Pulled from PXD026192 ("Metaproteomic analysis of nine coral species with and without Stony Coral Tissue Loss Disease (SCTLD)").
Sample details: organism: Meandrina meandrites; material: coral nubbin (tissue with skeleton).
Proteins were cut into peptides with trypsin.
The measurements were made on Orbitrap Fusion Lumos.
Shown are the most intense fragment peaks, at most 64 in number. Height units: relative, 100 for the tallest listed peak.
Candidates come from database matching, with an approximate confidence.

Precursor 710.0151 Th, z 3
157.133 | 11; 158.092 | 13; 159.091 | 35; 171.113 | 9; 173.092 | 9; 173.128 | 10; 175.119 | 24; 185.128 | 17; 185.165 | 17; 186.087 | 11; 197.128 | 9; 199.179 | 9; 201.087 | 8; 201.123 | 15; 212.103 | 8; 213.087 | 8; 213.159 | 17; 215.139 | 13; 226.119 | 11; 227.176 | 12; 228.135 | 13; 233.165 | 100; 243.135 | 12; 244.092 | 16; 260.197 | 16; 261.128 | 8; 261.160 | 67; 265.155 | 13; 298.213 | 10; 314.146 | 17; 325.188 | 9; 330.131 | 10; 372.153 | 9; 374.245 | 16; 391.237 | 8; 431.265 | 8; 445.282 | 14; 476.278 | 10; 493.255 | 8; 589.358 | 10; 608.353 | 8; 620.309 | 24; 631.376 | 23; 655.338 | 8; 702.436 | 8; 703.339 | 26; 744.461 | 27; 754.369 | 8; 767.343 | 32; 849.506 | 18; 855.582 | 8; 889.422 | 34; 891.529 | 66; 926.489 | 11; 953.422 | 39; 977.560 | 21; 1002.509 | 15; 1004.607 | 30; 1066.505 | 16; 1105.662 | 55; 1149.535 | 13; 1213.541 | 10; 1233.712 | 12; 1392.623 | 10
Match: FLLAVQDQM[Oxidation]LWM[Oxidation]NDMLK, 0.99
Mods: oxidation on M9 and oxidation on M12; Elemental formula: C95H150N22O27S3; Explained intensity: 39%; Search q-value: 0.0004; Precursor neutral mass: 2127.023 Da
Fragment assignments: a2 = 233.165; b2 = 261.160; y7 = 953.422; imm. W = 159.091; y7-64 = 889.422; y6 = 767.343; y5 = 620.309; y8 = 1066.505; y2 = 260.197; b3 = 374.245; y8-64 = 1002.509; b4 = 445.282; y11-64 = 1392.623; int. LLA = 298.213; y9 = 1213.541; int. QDQ = 372.153; y3 = 391.237